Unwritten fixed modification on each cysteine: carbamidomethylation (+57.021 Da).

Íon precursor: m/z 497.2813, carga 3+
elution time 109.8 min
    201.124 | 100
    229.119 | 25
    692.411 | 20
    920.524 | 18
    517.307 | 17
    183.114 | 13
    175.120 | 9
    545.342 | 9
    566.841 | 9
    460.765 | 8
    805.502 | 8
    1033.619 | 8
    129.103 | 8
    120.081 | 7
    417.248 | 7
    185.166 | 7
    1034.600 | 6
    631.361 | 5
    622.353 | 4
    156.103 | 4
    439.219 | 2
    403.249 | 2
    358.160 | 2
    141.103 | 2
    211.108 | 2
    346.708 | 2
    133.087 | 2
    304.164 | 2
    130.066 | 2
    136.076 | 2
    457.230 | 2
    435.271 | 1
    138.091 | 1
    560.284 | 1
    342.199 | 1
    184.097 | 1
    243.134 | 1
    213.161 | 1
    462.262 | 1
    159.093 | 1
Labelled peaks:
175.120 → y_1
304.164 → y_2
417.248 → y_3
545.342 → y_4
692.411 → y_5
346.708 → y_5++
805.502 → y_6
403.249 → y_6++
920.524 → y_7
460.765 → y_7++
1033.619 → y_8
517.307 → y_8++
566.841 → y_9++
631.361 → y_10++
229.119 → b_2
358.160 → b_3
457.230 → b_4
622.353 → y_10-H2O++
211.108 → b_2-H2O
439.219 → b_4-H2O
201.124 → a_2
185.166 → VI-CO internal
213.161 → VI internal
243.134 → LE internal
120.081 → imm F
Shortlist: {"DLEVIDIFKIER": 0.99}
PTMs: none
Elemental formula: C68H112N16O21
Precursor error: +2.2 ppm
Explained intensity: 85%
Cleavages seen: 10 of 11
Protein: Poly [ADP-ribose] polymerase 1 (PARP1, P09874)
Position in protein: 830-841
Neutral mass: 1488.822 Da
Stretches of unproven order: D1-L2

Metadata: Sample: Homo sapiens. Sample details: treatment: SP1 motif DNA; method: label-free; reduction/alkylation: TCEP and MMTS. Peptides were fragmented with HCD.